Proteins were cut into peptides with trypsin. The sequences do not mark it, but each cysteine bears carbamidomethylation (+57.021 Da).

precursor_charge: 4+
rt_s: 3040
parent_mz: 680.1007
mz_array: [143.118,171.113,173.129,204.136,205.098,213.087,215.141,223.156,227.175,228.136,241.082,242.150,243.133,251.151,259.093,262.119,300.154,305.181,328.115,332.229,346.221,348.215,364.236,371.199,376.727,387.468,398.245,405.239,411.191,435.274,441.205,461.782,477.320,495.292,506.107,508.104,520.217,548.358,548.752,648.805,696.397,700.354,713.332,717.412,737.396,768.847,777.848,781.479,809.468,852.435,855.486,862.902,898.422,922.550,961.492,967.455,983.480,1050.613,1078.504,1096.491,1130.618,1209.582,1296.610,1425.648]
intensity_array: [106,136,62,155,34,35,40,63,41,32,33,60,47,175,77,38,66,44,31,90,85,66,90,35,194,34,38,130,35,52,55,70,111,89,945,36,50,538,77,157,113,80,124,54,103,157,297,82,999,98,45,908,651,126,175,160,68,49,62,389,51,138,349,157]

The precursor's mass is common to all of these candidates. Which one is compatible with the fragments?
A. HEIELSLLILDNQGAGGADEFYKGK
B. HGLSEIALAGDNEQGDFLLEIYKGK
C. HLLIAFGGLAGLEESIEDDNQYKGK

The answer is HLLIAFGGLAGLEESIEDDNQYKGK, option C. Matched fragment ions of the b and y series: 3 for A, 3 for B and 28 for C.

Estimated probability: 0.99
Assignments: 204.136 -> y(2), 332.229 -> y(3), 495.292 -> y(4), 737.396 -> y(6), 852.435 -> y(7), 967.455 -> y(8), 1096.491 -> y(9), 548.752 -> y(9)++, 1209.582 -> y(10), 1296.610 -> y(11), 648.805 -> y(11)++, 1425.648 -> y(12), 713.332 -> y(12)++, 777.848 -> y(13)++, 862.902 -> y(15)++, 898.422 -> y(16)++, 983.480 -> y(18)++, 251.151 -> b(2), 364.236 -> b(3), 477.320 -> b(4), 548.358 -> b(5), 348.215 -> b(6)++, 376.727 -> b(7)++, 809.468 -> b(8), 405.239 -> b(8)++, 922.550 -> b(9), 461.782 -> b(9)++, 1050.613 -> b(11), 768.847 -> y(13)-H2O++, 346.221 -> b(3)-H2O, 223.156 -> a(2), 781.479 -> a(8), 143.118 -> GL-CO internal, 171.113 -> GL internal, 205.098 -> FG internal, 215.141 -> LE-CO internal, 227.175 -> LL internal, 228.136 -> GGL internal, 241.082 -> EE-H2O internal, 242.150 -> GLA internal, 243.133 -> LE internal, 259.093 -> EE internal, 262.119 -> FGG internal, 300.154 -> GLE internal